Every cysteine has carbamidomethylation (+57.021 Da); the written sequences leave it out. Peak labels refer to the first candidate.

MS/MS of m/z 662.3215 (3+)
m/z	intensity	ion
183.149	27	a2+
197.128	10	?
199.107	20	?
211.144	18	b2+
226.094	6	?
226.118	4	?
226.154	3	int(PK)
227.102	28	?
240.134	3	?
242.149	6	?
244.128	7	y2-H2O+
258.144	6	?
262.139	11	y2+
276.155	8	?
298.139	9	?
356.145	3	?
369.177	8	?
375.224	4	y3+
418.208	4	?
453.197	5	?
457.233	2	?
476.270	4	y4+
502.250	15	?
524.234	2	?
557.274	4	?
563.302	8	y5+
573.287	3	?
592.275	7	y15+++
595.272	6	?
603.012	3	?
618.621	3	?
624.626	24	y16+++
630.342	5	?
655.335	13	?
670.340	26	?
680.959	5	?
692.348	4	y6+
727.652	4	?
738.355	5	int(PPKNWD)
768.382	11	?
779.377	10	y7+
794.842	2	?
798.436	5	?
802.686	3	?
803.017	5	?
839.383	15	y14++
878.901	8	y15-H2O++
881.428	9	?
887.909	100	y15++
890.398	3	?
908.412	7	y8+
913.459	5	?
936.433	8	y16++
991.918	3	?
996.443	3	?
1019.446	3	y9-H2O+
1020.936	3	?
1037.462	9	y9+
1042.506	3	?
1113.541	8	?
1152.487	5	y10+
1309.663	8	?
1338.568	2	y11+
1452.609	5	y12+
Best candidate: LPPPKNWDEESESTIDK (confidence 0.99)
Modifications: none
Theoretical neutral mass: 1983.9426 Da
Error: +0.1 ppm
Intensity explained: 51%
Bond coverage: 14 of 16
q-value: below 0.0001
Protein: Oxidoreductase-like protein (CTHT_0050220, G0SBG8)
Species: Chaetomium thermophilum
Stretches of unproven order: P4-K5, D16-K17

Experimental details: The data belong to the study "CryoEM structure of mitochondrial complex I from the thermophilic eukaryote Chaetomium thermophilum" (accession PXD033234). Biological source: Thermochaetoides thermophila. Digest: trypsin. Measured on Orbitrap Fusion Lumos (HCD).